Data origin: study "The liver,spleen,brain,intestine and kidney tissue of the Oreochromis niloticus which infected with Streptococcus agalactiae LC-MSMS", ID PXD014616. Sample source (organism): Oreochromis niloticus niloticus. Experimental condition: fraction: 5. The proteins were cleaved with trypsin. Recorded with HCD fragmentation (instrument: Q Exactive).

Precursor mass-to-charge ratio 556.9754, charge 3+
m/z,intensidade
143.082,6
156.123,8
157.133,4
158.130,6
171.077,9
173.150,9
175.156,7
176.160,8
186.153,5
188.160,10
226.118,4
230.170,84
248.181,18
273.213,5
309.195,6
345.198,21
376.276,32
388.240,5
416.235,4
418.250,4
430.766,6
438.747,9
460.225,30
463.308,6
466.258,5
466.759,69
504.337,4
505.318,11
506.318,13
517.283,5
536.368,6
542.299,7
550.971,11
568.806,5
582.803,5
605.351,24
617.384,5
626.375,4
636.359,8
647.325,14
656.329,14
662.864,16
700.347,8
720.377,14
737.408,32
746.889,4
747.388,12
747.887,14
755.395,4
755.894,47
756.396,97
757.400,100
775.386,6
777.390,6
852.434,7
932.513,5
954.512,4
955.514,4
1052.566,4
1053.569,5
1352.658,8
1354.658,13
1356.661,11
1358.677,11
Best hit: [TMT6plex]-DDK[TMT6plex]DTMEK[TMT6plex]
Estimated probability: 99%
Mods: a TMT 6/10/11-plex tag on the N-terminus, a TMT 6/10/11-plex tag on K3 and a TMT 6/10/11-plex tag on K8 | Molecular formula: C62[13C]12H124N13[15N]3O24S | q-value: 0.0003 | Taxon: Oreochromis niloticus | Precursor neutral mass: 1667.904 Da | Residues the ladder does not order: none
Fragment ions: whole tag at 230.170 | b1 at 345.198 | y1 at 376.276 | b2 at 460.225 | b4^2 at 466.759 | y2 at 505.318 | b5^2 at 517.283 | prec-H2O^3 at 550.971 | b6^2 at 582.803 | y6^2 at 605.351 | y3 at 636.359 | b7^2 at 647.325 | y7^2 at 662.864 | y4-NH3 at 720.377 | y4 at 737.408 | y5 at 852.434 | b4 at 932.513